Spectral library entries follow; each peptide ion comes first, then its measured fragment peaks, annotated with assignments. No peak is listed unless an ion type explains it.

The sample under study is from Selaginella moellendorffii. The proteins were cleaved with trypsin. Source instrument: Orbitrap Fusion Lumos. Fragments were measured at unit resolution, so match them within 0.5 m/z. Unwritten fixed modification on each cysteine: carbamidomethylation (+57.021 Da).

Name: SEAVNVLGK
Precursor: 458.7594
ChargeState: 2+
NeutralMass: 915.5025
mzs: [189.13, 204.21, 217.15, 288.15, 317.40, 369.17, 387.19, 416.51, 449.60, 530.46, 531.41, 629.59, 630.59, 696.45, 700.56, 701.59, 713.56, 714.53]
intensities: [6, 5, 14, 7, 5, 13, 9, 4, 56, 19, 4, 19, 9, 6, 100, 33, 11, 6]
assignment: ["a2", "y2", "b2", "b3", "y3", "b4-H2O", "b4", "y4", "precursor-H2O²⁺", "y5", "y5 iso1", "y6", "y6 iso1", "b7-NH3", "y7", "y7 iso1", "b7", "b7 iso1"]
Probability: 0.99

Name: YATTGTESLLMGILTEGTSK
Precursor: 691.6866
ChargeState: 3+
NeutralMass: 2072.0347
mzs: [335.40, 392.30, 519.16, 521.40, 522.44, 585.20, 613.52, 622.46, 623.53, 670.17, 726.67, 735.55, 736.49, 768.16, 777.34, 848.53, 870.35, 905.71, 920.45, 924.73, 1036.78, 1037.78, 1038.75, 1168.79, 1225.86, 1226.89, 1338.93, 1340.00]
intensities: [19, 31, 22, 43, 14, 14, 32, 100, 37, 89, 92, 62, 19, 19, 87, 18, 37, 33, 29, 26, 17, 40, 27, 13, 34, 19, 24, 19]
assignment: ["y3", "y4", "y10²⁺", "y5", "y5 iso1", "b11²⁺", "b12²⁺", "y6", "y6 iso1", "b13²⁺", "b14²⁺", "y7", "y7 iso1", "b15-H2O²⁺", "b15²⁺", "y8", "b17²⁺", "y9", "y18²⁺ or b18²⁺", "b9", "y10", "b10", "b10 iso1", "b11", "b12", "b12 iso1", "b13", "b13 iso1"]
Probability: 0.99

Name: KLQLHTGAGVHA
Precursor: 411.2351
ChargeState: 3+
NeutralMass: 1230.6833
mzs: [370.23, 405.40, 511.31, 512.40, 543.64, 552.61, 612.46, 613.48, 620.49]
intensities: [4, 100, 6, 2, 12, 19, 6, 2, 5]
assignment: ["b3", "precursor-H2O³⁺", "y6", "y6 iso1", "y11-H2O²⁺", "y11²⁺", "y7", "y7 iso1", "b5"]
Probability: 0.99

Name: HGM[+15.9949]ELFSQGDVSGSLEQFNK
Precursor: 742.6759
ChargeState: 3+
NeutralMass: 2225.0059
mzs: [536.47, 584.48, 609.45, 652.87, 665.53, 666.52, 716.18, 731.54, 760.59, 772.54, 846.20, 865.71, 910.17, 922.65, 923.76, 946.66, 983.84, 991.71, 1009.68, 1010.73, 1040.94, 1118.77, 1119.74, 1217.76]
intensities: [20, 15, 55, 31, 45, 16, 34, 100, 39, 26, 32, 24, 60, 71, 18, 14, 88, 23, 66, 28, 71, 35, 22, 25]
assignment: ["y4", "b5", "b11²⁺", "b12²⁺", "y5", "y5 iso1", "b14-H2O²⁺", "b6", "y6-H2O", "b15-H2O²⁺", "b16²⁺", "y7", "b17²⁺", "y8", "y8 iso1", "b8", "b18²⁺", "y9-H2O", "y9", "y9 iso1", "b19²⁺", "b10", "b10 iso1", "b11"]
Probability: 0.99